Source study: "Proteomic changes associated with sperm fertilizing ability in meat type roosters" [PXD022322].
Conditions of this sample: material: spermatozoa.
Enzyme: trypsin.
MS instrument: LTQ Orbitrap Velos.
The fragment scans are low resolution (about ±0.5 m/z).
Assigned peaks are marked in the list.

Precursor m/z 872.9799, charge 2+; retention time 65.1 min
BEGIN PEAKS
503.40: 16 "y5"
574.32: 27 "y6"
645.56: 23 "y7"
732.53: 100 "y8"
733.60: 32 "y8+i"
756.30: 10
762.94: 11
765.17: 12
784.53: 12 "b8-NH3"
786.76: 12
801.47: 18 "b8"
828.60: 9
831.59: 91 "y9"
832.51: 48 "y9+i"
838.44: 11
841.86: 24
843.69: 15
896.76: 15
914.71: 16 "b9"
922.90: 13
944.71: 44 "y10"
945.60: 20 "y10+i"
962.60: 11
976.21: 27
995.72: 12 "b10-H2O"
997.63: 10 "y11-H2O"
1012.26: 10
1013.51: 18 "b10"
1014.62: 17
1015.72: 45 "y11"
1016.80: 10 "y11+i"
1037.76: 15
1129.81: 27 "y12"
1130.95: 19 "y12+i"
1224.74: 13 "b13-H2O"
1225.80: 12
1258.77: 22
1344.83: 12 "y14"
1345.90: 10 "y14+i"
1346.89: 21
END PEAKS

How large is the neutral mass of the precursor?
It comes to 1743.945 Da, via (m/z − 1.00728) × 2.

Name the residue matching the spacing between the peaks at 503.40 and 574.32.
The gap comes to 70.92. The residue that fits is alanine (A), residue mass 71.04.

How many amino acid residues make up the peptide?
The peptide is 18 residues long.

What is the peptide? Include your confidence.
VTSLSQNAIVSAAGSIAR
ID confidence: 99%

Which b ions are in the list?
b8, b9 and b10.

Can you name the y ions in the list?
y5, y6, y7, y8, y9, y10, y11, y12 and y14.

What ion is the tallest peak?
It is y8 at m/z 732.53: the last 8 residues (SAAGSIAR), charge 1+.

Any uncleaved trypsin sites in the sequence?
No, none.